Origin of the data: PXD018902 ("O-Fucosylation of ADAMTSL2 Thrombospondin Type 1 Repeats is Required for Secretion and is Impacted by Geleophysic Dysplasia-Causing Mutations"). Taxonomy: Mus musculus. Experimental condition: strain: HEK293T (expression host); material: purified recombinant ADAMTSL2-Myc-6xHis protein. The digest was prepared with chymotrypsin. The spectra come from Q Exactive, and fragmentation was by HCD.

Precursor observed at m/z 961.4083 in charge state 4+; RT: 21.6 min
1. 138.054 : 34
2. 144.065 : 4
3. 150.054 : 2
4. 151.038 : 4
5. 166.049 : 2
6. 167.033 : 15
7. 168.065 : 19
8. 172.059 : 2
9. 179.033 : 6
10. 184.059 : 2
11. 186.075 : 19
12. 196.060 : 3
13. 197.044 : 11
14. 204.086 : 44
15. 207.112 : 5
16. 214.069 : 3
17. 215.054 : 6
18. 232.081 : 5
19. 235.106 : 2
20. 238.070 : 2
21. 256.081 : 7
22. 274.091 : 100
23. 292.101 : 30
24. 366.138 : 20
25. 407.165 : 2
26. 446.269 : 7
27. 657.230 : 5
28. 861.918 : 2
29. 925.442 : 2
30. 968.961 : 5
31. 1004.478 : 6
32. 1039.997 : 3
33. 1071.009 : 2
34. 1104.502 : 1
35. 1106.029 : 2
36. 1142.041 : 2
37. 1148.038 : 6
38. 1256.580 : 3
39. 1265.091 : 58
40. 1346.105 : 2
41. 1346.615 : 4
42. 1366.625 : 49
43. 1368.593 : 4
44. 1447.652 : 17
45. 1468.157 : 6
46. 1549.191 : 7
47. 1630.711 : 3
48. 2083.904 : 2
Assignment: unassigned
Precursor neutral mass: 3841.604 Da